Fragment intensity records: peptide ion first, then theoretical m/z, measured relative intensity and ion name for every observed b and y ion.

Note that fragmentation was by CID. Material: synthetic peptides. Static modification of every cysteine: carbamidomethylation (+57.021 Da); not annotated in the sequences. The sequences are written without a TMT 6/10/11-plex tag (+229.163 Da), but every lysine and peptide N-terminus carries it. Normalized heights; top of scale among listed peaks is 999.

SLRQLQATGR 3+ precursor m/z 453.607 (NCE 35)
592.851[999] (b9++)
293.697[754] (b3++)
404.225[754] (y4+)
564.340[632] (b8++)
513.817[591] (b7++)
532.284[571] (y5+)
478.298[530] (b6++)
430.286[408] (b2+)
645.368[306] (y6+)
333.188[265] (y3+)
521.809[265] (y9++)
414.269[245] (b5++)
773.426[245] (y7+)
175.119[224] (y1+)
357.727[204] (b4++)
586.387[143] (b3+)
232.140[122] (y2+)
317.202[82] (b1+)
323.188[82] (y6++)
387.217[82] (y7++)
465.267[82] (y8++)
266.646[20] (y5++)

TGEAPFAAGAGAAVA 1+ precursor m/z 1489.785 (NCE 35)
1400.737[999] (b14+)
1301.669[799] (b13+)
1230.632[579] (b12+)
974.514[430] (b8+)
903.477[410] (b7+)
1102.573[380] (b10+)
1159.594[290] (b11+)
832.440[250] (b6+)
588.319[240] (b4+)
1031.536[230] (b9+)
517.282[180] (b3+)
902.473[70] (y11+)
685.372[50] (b5+)
973.510[20] (y12+)

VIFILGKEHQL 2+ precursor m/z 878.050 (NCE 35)
812.503[999] (b10++)
940.541[529] (y6+)
1053.625[400] (y7+)
702.475[390] (b4+)
748.474[390] (b9++)
589.391[370] (b3+)
815.559[360] (b5+)
1313.778[280] (y9+)
442.323[230] (b2+)
1426.862[220] (y10+)
1166.709[210] (y8+)
329.239[190] (b1+)
679.944[150] (b8++)
1358.881[130] (b8+)
615.423[100] (b7++)
1229.839[90] (b7+)
713.935[70] (y10++)
883.520[50] (y5+)
397.219[40] (y3+)
657.393[30] (y9++)
526.262[20] (y4+)
527.316[10] (y7++)
583.858[10] (y8++)
1495.940[10] (b9+)